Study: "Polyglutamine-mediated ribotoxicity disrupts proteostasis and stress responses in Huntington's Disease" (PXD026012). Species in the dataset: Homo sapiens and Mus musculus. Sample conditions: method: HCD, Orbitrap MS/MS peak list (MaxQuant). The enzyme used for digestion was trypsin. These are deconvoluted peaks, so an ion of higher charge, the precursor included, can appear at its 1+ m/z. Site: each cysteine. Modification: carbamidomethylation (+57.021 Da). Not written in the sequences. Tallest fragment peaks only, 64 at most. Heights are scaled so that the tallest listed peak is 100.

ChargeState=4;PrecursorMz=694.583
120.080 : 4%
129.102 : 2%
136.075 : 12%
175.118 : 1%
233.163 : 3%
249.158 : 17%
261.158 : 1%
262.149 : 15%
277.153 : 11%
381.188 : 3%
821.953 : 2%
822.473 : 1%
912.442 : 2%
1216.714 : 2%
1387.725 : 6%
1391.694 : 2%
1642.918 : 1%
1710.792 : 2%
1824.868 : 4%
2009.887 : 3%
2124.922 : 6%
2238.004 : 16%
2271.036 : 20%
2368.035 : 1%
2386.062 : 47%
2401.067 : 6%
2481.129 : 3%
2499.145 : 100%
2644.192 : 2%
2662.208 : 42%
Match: IYIDSNNNPERFLRENPYYDSR
Match confidence: good, 90%
Modified residues: none; Elemental formula: C122H179N35O40; Matched intensity: 84%; Bond coverage: 6 of 21; Measured neutral mass: 2774.303 Da; Order not shown by the fragments: S5-D20
Peaks accounted for: y1 at 175.118, y2 at 262.149, y18 at 2271.036, y19 at 2386.062, y20 at 2499.145, y21 at 2662.208, b2 at 277.153, y14-17 at 1824.868, y14-18^2+ at 912.442, y19-18 at 2368.035, y20-18 at 2481.129, y21-18 at 2644.192, a2 at 249.158, FL-28 internal at 233.163, FL internal at 261.158, imm(F) at 120.080, imm(Y) at 136.075